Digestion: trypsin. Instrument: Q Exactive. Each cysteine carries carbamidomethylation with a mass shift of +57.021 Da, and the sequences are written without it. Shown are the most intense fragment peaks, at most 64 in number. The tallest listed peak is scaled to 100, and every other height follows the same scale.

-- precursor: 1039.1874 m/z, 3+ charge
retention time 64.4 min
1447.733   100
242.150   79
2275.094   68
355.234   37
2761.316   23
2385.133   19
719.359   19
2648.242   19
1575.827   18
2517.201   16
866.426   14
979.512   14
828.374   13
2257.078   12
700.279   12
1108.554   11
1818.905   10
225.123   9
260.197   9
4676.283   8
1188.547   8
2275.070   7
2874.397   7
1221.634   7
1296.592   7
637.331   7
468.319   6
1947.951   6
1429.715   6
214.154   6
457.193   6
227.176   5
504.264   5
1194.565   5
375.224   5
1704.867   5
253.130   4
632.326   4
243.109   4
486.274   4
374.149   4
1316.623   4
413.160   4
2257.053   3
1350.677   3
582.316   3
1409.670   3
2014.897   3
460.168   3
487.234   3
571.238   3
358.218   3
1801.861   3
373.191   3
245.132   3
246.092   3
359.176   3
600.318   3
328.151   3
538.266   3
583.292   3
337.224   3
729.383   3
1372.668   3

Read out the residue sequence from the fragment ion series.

Neutral precursor mass: 3114.540 Da, from m/z 1039.1874 at charge 3+.

From the C-terminus, the y series, with water plus one proton (19.018) as its origin:
y2 260.197: +241.179 = perhaps K + L/I (order unknown)
y3 375.224: +115.027 = D
y4 504.264: +129.040 = E
y5 632.326: +128.062 = Q
y6 719.359: +87.033 = S
y7 866.426: +147.067 = F
y8 979.512: +113.086 = L/I
y9 1108.554: +129.042 = E
y10 1221.634: +113.080 = L/I
y11 1350.677: +129.043 = E
y12 1447.733: +97.056 = P
y13 1575.827: +128.094 = K
y14 1704.867: +129.040 = E
y15 1818.905: +114.038 = N
y16 1947.951: +129.046 = E
y? 2275.094: +327.143 = a gap, not read here
y? 2517.201: +242.107 = perhaps E + L/I, or N + Q (order unknown)
y? 2648.242: +131.041 = M
y? 2761.316: +113.074 = L/I
y? 2874.397: +113.081 = L/I
Mass difference, last y ion to MH+: 241.15 = perhaps L/I + Q (order unknown)

The b ladder begins at 1.007 (a proton) and is read from the N-terminus:
b2 242.150: +241.143 = perhaps L/I + Q (order unknown)
b3 355.234: +113.084 = L/I
b4 468.319: +113.085 = L/I

Sequence with mass gaps: [241.143]LLM[242.107][327.143]ENEKPELELFSQED[241.179]. Leu and Ile weigh the same, so both are written L.

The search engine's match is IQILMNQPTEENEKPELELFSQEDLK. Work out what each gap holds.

241.143 Da is IQ, whose residues add up to 241.143.
242.107 Da is NQ, whose residues add up to 242.102.
327.143 Da is PTE, whose residues add up to 327.143.
241.179 Da is LK, whose residues add up to 241.179.
Calculated mass 3114.543 Da; observed 3114.540 Da.

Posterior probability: 99%
Peak annotations: a2 214.154, b2-17 225.123, internal-IL 227.176, b2 242.150, internal-NQ 243.109, internal-LM 245.132, internal-MN 246.092, y2 260.197, internal-PTE 328.151, b3-18 337.224, b3 355.234, internal-ILM 358.218, internal-LMN 359.176, internal-MNQ 374.149, y3 375.224, internal-PTEE 457.193, internal-SQED 460.168, b4 468.319, internal-QILM 486.274, internal-LMNQ 487.234, y4 504.264, internal-PTEEN 571.238, internal-PELEL 582.316, y5 632.326, internal-PTEENE 700.279, y6 719.359, internal-PELELF 729.383, y7 866.426, y8 979.512, y9 1108.554, y10 1221.634, y11 1350.677, y12-18 1429.715, y12 1447.733, y13 1575.827, y14 1704.867, y15 1818.905, y16 1947.951, y19-18 2257.078, y19 2275.094, y20-18 2385.133, y21 2517.201, y22 2648.242, y23 2761.316, y24 2874.397